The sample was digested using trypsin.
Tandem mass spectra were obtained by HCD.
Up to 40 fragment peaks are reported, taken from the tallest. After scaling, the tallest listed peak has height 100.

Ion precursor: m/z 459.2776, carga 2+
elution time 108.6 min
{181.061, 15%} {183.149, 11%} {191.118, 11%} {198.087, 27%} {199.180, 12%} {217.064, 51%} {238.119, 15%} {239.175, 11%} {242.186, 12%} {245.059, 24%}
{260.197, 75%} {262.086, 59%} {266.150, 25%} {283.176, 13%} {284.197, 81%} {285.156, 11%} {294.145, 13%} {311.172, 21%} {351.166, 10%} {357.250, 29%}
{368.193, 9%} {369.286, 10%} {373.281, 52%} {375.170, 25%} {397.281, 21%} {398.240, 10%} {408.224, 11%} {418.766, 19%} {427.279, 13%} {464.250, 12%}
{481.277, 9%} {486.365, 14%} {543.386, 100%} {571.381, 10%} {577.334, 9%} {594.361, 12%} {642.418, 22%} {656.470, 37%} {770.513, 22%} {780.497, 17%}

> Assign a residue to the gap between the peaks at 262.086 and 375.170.
The step is 113.084; leucine or isoleucine (L/I) has residue mass 113.084 and matches it.

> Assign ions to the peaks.
260.197 is y2 +LK, 373.281 is y3 +L, 486.365 is y4 +I, 543.386 is y5 +G, 656.470 is y6 +I, 770.513 is y7 +N, 262.086 is b2 +M(ox)N, 375.170 is b3 +I, 242.186 is y2-H2O, 198.087 is b2-CH4SO, 245.059 is b2-NH3, 311.172 is b3-CH4SO, 368.193 is b4-CH4SO, 481.277 is b5-CH4SO, 594.361 is b6-CH4SO, 427.279 is parent-CH4SO++, 284.197 is IGI internal, 285.156 is NIG internal, 397.281 is IGIL internal, 398.240 is NIGI internal

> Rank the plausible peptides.
1. M(ox)NIGILLK - confident, 99%

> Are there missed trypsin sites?
No missed sites.